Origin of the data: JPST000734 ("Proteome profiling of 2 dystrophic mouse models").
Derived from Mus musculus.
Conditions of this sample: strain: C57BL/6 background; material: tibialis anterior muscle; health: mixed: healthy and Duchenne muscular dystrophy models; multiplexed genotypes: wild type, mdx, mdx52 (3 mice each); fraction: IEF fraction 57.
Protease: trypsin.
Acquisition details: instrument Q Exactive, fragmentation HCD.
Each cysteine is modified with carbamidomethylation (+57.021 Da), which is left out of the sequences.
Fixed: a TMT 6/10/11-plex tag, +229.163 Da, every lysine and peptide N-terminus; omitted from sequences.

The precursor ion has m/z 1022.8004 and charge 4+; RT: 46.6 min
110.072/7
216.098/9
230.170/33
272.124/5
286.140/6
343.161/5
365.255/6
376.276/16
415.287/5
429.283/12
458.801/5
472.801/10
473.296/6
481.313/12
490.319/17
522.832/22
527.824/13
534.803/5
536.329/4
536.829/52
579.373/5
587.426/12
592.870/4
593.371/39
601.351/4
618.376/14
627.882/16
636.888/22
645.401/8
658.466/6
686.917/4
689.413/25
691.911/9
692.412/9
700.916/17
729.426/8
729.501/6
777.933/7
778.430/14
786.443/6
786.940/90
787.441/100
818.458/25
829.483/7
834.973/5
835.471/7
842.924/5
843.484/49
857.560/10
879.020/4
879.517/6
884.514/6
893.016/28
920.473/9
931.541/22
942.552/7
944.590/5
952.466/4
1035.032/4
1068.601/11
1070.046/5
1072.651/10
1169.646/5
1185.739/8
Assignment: KAAIANLCIGDLITAIDGEDTSSMTHLEAQNK
Probability: 90%
Not ruled out: none
Modifications: only the fixed ones; Mass error: +4.6 ppm; Explained intensity: 25%; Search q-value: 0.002; Source protein: PDZ and LIM domain protein 1 (Pdlim1, O70400); Protein's organism: Mus musculus; Precursor neutral mass: 4087.172 Da
Interpreted peaks:
ion	m/z
y1 +K	376.28
y2 +N	490.32
y3 +Q	618.38
y4 +A	689.41
y5 +E	818.46
y6 +L	931.54
y7 +H	1068.60
y7++	534.80
y8 +T	1169.65
b1 +K	587.43
b2 +A	658.47
b3 +A	729.50
b3++	365.26
y2-NH3	473.30
y3-NH3	601.35
internal IGD	286.14
H immonium	110.07
whole tag	230.17